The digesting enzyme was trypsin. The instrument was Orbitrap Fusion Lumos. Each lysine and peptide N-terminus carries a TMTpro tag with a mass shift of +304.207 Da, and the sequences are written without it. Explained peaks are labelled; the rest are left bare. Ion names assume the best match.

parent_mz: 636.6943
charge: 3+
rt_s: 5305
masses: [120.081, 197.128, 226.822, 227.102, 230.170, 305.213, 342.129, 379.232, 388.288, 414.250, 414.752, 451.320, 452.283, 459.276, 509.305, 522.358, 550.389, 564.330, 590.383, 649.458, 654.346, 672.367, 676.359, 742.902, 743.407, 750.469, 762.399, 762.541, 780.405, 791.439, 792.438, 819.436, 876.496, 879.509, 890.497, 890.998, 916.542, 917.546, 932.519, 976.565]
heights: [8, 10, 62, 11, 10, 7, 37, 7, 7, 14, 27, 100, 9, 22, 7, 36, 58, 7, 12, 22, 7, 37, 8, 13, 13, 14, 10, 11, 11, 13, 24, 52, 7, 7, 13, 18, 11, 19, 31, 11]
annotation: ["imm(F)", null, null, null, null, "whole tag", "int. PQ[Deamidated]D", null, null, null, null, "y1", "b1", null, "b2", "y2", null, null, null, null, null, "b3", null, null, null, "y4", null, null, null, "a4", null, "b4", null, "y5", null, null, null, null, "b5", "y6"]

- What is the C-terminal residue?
  Lysine (K)

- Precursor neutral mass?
  Computed: 1907.061 Da. Method: (m/z − 1.00728) × 3.

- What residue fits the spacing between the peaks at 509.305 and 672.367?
  The interval measures 163.062 and matches tyrosine (Y), residue mass 163.063.

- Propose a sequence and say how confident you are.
  FGYFLPQ[Deamidated]DLAK
P(correct): 99%